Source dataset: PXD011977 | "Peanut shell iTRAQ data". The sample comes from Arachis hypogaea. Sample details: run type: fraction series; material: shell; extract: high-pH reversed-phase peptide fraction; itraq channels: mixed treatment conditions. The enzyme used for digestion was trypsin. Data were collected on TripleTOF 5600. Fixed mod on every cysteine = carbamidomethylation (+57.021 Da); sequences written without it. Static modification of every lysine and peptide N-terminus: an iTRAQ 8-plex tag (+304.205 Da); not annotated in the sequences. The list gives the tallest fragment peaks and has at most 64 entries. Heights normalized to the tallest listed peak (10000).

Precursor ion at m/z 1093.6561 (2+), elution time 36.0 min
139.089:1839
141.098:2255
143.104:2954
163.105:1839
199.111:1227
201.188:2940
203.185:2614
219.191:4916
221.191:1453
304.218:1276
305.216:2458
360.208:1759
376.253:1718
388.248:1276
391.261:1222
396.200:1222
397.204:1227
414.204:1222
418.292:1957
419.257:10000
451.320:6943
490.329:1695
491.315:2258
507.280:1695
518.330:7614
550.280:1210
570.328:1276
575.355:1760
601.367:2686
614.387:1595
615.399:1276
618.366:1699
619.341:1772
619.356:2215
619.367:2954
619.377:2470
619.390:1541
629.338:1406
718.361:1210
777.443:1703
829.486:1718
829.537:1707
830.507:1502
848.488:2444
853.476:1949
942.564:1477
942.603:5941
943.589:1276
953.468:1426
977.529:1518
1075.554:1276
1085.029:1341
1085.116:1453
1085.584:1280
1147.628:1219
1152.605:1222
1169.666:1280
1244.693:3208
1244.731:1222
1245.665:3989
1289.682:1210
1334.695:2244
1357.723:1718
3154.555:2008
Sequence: NVTPILPAVEAYYK 99%
Stretches of unproven order: P4-L6, A8-V9
Annotated peaks: 419.257 (b1+) | 518.330 (b2+) | 451.320 (y1+) | 942.603 (b6+) | 1244.693 (y8+) | 619.367 (b3+) | 601.367 (b3-H2O+) | 305.216 (tag ion) | 848.488 (y4+) | 777.443 (y3+) | 490.329 (a2+) | 614.387 (y2+) | 977.529 (y5+) | 1085.116 (prec-NH3++) | 391.261 (a1+) | 1147.628 (y7+)